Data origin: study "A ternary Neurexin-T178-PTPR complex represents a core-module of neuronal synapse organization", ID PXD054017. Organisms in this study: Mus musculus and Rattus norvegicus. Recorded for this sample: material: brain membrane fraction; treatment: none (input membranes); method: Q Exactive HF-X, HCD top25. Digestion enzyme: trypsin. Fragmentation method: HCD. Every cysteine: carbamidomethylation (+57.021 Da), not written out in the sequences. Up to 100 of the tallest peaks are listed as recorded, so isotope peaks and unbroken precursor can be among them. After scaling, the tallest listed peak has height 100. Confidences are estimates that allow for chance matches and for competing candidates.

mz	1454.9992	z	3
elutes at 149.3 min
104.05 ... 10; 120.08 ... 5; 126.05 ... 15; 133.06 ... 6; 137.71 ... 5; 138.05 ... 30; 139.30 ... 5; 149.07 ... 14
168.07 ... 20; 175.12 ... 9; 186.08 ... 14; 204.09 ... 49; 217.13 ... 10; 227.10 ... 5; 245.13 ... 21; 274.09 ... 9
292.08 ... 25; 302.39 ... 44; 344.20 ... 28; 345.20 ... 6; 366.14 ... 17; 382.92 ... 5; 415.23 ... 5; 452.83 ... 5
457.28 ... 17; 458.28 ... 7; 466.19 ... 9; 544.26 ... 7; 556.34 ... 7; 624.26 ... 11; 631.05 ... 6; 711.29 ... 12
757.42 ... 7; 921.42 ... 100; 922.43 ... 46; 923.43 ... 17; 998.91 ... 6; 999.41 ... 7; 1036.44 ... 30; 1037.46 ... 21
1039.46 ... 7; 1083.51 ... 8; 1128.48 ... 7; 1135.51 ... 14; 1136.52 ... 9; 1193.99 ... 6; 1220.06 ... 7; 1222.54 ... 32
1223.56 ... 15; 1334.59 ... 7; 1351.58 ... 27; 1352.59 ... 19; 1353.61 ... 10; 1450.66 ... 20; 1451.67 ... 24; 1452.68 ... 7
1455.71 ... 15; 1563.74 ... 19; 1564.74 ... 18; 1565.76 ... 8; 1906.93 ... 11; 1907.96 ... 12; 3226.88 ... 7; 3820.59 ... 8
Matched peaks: y1 +R (175.12); y3 +CM (466.19); y5 +GT (624.26); y6 +S (711.29); y8 +PL (921.42); y9 +D (1036.44); y10 +V (1135.51); y11 +S (1222.54); y12 +E (1351.58); y13 +V (1450.66); y14 +I (1563.74); y17 +PFV (1906.93); b2 +MC (292.08); y12-NH3 (1334.59); b17-H2O^2 (998.91); int(PF-CO) (217.13); int(PE) (227.10); int(PF) (245.13); int(PFV) (344.20); int(APFV) (415.23); int(PFVI) (457.28); int(PFVIV) (556.34); imm(M) (104.05); imm(F) (120.08); int(PFV) M+1 (345.20); int(PFVI) M+1 (458.28); y8 M+1 (922.43); y8 M+2 (923.43); b17-H2O^2 M+1 (999.41); y9 M+1 (1037.46); y10 M+1 (1136.52); y11 M+1 (1223.56); y12 M+1 (1352.59); y12 M+2 (1353.61); y13 M+1 (1451.67); y13 M+2 (1452.68); y14 M+1 (1564.74); y14 M+2 (1565.76); y17 M+1 (1907.96)
Sequence: MCPETEEQEDDHLSIVTLEEAPFVIVESVDPLSGTCMR 0.90
Theoretical neutral mass: 4361.9688 Da; Observed mass: 4361.976 Da; Residues whose order the peaks leave open: M1-C2, P3-A21, P22-V24, P31-L32, G34-T35, C36-M37